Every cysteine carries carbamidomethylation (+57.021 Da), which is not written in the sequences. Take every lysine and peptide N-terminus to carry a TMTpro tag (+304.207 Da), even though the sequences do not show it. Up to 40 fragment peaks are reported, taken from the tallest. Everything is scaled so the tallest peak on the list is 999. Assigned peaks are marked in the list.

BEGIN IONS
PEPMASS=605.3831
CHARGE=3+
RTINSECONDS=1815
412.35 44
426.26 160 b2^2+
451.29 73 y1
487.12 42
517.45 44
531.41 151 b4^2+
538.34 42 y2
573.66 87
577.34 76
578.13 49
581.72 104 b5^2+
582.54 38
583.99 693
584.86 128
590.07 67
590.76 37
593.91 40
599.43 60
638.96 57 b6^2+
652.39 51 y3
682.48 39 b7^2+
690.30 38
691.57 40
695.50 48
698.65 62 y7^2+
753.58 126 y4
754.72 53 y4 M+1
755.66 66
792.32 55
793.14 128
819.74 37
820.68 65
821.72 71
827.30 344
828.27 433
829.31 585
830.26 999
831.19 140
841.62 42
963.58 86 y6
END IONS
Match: NKPITNSK, confident
Modifications: only the fixed ones; Chemical formula: C62[13C]21H143N15[15N]6O22; Calculated mass: 1813.1243 Da; Error: +1.7 ppm; Protein match: Eukaryotic translation initiation factor 2A (EIF2A, Q9BY44); Protein positions: 453-460; Observed mass: 1813.127 Da

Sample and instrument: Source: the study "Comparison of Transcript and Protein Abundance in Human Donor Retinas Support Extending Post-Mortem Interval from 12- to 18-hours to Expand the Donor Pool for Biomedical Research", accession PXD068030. The sample derives from Homo sapiens. Sample conditions: material: retina (macular punch inferior to fovea); mixed in multiplex: post-mortem interval 12 h and 18 h, 7 donors; fraction: high pH fraction 27% acetonitrile. Peptides were generated by digestion with trypsin. Fragmentation by CID; spectra measured on Orbitrap Eclipse. Fragments were measured at unit resolution, so match them within 0.5 m/z.